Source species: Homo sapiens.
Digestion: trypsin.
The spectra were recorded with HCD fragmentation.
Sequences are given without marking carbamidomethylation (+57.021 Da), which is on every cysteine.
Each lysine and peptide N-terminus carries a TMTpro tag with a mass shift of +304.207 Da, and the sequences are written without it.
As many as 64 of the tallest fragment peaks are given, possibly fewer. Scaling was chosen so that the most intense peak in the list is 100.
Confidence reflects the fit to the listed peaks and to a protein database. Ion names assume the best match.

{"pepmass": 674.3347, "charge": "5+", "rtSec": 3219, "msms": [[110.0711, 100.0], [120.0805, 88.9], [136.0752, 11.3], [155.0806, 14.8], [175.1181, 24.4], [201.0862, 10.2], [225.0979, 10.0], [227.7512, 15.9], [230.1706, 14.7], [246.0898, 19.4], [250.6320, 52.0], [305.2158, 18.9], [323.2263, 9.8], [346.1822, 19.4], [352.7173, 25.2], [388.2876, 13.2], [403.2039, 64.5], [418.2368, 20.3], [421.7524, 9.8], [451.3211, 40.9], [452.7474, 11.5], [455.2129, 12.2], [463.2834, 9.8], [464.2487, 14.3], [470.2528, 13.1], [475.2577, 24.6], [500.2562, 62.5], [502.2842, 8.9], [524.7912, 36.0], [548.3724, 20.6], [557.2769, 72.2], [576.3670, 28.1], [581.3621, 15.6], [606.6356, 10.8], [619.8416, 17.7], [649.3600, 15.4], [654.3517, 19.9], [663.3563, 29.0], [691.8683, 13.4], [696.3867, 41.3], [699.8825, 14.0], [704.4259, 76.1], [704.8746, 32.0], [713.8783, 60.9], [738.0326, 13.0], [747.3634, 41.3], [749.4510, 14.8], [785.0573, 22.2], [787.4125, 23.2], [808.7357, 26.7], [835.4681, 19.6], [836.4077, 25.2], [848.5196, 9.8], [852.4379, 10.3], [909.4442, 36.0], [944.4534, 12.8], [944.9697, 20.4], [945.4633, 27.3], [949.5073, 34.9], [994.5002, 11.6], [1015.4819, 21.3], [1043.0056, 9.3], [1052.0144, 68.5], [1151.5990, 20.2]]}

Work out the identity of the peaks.
175.1181 (y1) | 346.1822 (y4) | 403.2039 (y5) | 500.2562 (y6) | 250.6320 (y6²⁺) | 557.2769 (y7) | 944.4534 (y11) | 1015.4819 (y12) | 421.7524 (b4²⁺) | 619.8416 (b10²⁺) | 663.3563 (b11²⁺) | 713.8783 (b12²⁺) | 787.4125 (b13²⁺) | 909.4442 (b15²⁺) | 606.6356 (b15³⁺) | 944.9697 (b16²⁺) | 994.5002 (b17²⁺) | 1052.0144 (b18²⁺) | 747.3634 (b19³⁺) | 785.0573 (b20³⁺) | 808.7357 (b21³⁺) | 654.3517 (b11-H2O²⁺) | 704.8746 (b12-H2O²⁺) | 1043.0056 (b18-H2O²⁺) | 155.0806 (internal GP) | 110.0711 (imm H) | 120.0805 (imm F) | 305.2158 (whole tag) | 945.4633 (b16²⁺ M+1)

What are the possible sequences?
HMLRPAGGGGSTFEDAVDHLATASQGPGGGGR (prob. 99%)

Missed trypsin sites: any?
Zero missed sites.

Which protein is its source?
TBC1 domain family member 25 (TBC1D25, Q3MII6), residues 469 to 500.

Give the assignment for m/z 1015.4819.
m/z 1015.4819, ion y12, the last 12 residues (ATASQGPGGGGR), charge 1+.